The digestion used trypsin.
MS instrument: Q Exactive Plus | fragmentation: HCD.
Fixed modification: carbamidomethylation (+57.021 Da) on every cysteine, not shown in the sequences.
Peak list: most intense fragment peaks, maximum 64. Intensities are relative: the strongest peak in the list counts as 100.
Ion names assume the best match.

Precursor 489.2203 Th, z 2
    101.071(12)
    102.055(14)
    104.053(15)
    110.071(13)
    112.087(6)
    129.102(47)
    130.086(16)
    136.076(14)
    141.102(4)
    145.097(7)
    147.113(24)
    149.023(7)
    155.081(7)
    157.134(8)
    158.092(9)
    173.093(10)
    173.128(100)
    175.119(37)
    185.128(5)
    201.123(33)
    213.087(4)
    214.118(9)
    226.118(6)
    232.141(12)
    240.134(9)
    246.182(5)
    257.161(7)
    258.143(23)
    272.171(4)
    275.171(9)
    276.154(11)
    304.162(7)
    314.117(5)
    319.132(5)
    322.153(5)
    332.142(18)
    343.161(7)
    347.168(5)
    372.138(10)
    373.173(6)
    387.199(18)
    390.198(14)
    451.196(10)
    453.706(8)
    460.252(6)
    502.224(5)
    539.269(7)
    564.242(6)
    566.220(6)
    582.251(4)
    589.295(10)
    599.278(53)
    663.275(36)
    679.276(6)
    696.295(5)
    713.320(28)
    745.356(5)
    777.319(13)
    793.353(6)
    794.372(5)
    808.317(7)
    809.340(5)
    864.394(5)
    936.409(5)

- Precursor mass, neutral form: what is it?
  The expression (m/z − 1.00728) × 2 evaluates to 976.426 Da.

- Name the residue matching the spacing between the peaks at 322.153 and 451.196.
  A difference of 129.043 is observed; it matches glutamate (E), residue mass 129.043.

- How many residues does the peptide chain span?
  Its length is 8 residues.

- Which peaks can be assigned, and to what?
  175.119 (y1 +R), 322.153 (y2 +M[+15.9949]), 451.196 (y3 +E), 566.220 (y4 +D), 663.275 (y5 +P), 332.142 (y5 2+), 777.319 (y6 +N), 201.123 (b2 +SL), 158.092 (y1-NH3), 387.199 (y3-CH4SO), 502.224 (y4-CH4SO), 599.278 (y5-CH4SO), 713.320 (y6-CH4SO), 173.128 (a2), 102.055 (imm E), 104.053 (imm M), 112.087 (imm R-NH3)

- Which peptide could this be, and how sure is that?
  SLNPDEM[+15.9949]R
Est. probability: 0.99